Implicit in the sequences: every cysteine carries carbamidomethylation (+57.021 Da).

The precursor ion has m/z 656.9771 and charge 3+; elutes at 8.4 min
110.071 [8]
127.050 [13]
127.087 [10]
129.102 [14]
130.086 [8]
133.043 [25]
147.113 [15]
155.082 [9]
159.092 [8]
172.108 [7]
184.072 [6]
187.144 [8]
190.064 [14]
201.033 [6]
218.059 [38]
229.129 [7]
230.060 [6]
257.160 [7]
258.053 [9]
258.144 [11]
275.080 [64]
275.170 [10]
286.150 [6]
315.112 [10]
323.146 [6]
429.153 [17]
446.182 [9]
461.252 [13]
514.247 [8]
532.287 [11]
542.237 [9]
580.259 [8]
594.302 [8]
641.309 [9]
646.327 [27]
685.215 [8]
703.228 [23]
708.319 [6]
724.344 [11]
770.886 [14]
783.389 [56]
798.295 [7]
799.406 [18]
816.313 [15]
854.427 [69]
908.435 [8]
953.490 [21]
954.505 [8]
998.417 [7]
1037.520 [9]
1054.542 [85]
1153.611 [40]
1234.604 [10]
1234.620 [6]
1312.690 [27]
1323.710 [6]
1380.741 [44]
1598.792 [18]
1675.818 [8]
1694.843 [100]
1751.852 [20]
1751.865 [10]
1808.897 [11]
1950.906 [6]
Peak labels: {"147.113": "y(1) +K", "275.170": "y(2) +Q", "461.252": "y(3) +W", "532.287": "y(4) +A", "646.327": "y(5) +N", "783.389": "y(6) +H", "854.427": "y(7) +A", "953.490": "y(8) +V", "1054.542": "y(9) +T", "1153.611": "y(10) +V", "1323.710": "y(12) +GL", "1380.741": "y(13) +G", "770.886": "y(14)(2+) +C", "1694.843": "y(16) +PG", "1751.865": "y(17) +G", "1808.897": "y(18) +G", "218.059": "b(2) +CG", "275.080": "b(3) +G", "429.153": "b(5) +PG", "703.228": "b(8) +CGG", "816.313": "b(9) +L", "129.102": "y(1)-18", "130.086": "y(1)-17", "257.160": "y(2)-18", "258.144": "y(2)-17", "1037.520": "y(9)-17", "685.215": "b(8)-18", "798.295": "b(9)-18", "998.417": "b(11)-18", "133.043": "a(1)", "190.064": "a(2)", "127.087": "internal GP-28", "155.082": "internal GP", "315.112": "internal PGC", "323.146": "internal AHN", "542.237": "internal PGCGGL", "110.071": "immonium H", "159.092": "immonium W"}
First choice: CGGPGCGGLVTVAHNAWQK (prob. 99%)
Mass error: +0.0 ppm; Matched intensity: 77%; Bond coverage: 17 of 18; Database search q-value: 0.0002; Order not shown by the fragments: P4-G5

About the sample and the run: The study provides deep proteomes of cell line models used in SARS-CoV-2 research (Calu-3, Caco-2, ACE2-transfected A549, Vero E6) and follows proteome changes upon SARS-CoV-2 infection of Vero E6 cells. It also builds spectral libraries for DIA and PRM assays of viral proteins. Sample conditions: material: cells. Enzymatic digestion was performed using trypsin. The mass spectrometer used for acquisition was Orbitrap Fusion Lumos.